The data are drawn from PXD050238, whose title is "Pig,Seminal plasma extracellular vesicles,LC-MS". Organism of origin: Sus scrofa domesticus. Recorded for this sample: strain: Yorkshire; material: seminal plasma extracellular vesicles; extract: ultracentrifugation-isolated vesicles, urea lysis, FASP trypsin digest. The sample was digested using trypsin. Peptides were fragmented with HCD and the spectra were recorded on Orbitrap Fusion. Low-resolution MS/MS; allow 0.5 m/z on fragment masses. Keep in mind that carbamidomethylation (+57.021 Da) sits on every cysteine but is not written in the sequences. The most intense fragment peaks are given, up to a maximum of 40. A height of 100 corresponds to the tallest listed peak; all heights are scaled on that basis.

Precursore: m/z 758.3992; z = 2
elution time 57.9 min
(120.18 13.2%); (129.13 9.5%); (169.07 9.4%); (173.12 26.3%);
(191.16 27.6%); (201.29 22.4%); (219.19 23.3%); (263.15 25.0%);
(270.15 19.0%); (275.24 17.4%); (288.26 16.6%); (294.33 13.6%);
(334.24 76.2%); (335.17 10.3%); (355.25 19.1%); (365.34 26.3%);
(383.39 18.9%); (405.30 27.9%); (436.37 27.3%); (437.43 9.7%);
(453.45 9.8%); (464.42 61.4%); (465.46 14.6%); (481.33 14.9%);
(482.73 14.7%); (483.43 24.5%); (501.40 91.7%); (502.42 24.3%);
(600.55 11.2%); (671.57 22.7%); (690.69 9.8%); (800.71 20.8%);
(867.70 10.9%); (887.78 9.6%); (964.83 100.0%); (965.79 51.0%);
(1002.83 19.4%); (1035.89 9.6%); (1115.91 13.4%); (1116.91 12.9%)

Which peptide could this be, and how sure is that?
{"AFDFAPPVAVPEQK": 0.99}

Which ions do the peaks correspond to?
275.24 y2 | 501.40 y4 | 600.55 y5 | 671.57 y6 | 867.70 y8 | 964.83 y9 | 219.19 b2 | 334.24 b3 | 481.33 b4 | 129.13 y1-H2O | 201.29 b2-H2O | 191.16 a2 | 120.18 imm(F) | 502.42 y4 M+1 | 965.79 y9 M+1